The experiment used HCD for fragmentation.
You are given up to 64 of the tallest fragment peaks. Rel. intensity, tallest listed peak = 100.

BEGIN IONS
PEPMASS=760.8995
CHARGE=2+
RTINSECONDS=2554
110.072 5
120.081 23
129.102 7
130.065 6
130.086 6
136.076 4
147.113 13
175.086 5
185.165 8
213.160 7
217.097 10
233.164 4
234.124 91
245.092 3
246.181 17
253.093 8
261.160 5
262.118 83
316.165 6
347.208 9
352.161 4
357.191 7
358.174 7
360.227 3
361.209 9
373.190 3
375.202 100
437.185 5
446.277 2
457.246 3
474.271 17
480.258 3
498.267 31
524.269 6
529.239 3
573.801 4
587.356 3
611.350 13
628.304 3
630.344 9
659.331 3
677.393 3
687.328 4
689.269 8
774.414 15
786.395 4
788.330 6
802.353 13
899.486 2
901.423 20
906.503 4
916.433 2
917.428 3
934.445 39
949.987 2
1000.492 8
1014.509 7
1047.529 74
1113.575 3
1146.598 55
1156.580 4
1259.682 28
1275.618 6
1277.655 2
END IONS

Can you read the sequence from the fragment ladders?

The 2+ precursor ion, m/z 760.8995, has neutral mass 1519.784 Da.

The y series is read from the C-terminus and starts from water plus a proton (19.018):
y1 147.113: +128.095 = K
y2 246.181: +99.068 = V
y3 361.209: +115.028 = D
y4 498.267: +137.058 = H
y5 611.350: +113.083 = L/I
y6 774.414: +163.064 = Y
y7 934.445: +160.031 = C(+57.02)
y8 1047.529: +113.084 = L/I
y9 1146.598: +99.069 = V
y10 1259.682: +113.084 = L/I
Spacing between the final y ion and MH+: 261.11 = a gap consistent with F + N

Start at 1.007 (a proton) and follow the b series from the N-terminus:
b2 262.118: +261.111 = a gap consistent with F + N
b3 375.202: +113.084 = L/I
b4 474.271: +99.069 = V
b5 587.356: +113.085 = L/I
b 1275.618: +688.262 = unidentified residues
Delta (MH+ - H2O - last b): 227.16 = a gap consistent with K + V

Together the steps give [gap 261.111]LVLC(+57.02)YLHDVK, with each open stretch written as its mass. L stands for leucine or isoleucine, which have the same mass.

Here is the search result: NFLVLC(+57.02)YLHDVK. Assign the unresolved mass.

NF accounts for the 261.111 gap (calc. 261.111).
The peptide's calculated mass is 1519.786 Da.

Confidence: confident, 99%
Labelled peaks: 110.07 is imm. H, 120.08 is imm. F, 129.10 is y1-H2O+, 130.09 is y1-NH3+, 136.08 is imm. Y, 147.11 is y1+, 185.17 is internal LV-CO, 213.16 is internal LV, 233.16 is internal FL-CO, 234.12 is a2+, 245.09 is b2-NH3+, 246.18 is y2+, 253.09 is internal HD, 261.16 is internal FL, 262.12 is b2+, 347.21 is a3+, 352.16 is internal HDV, 357.19 is b3-H2O+, 358.17 is b3-NH3+, 360.23 is internal FLV, 361.21 is y3+, 373.19 is internal VLC(+57.02), 375.20 is b3+, 437.19 is internal LC(+57.02)Y, 446.28 is a4+, 457.25 is b4-NH3+, 474.27 is b4+, 480.26 is y4-H2O+, 498.27 is y4+, 524.27 is y8++, 529.24 is internal YLHD, 573.80 is y9++, 587.36 is b5+, 611.35 is y5+, 630.34 is y10++, 774.41 is y6+, 916.43 is y7-H2O+, 934.45 is y7+, 1047.53 is y8+, 1146.60 is y9+, 1259.68 is y10+, 1275.62 is b10+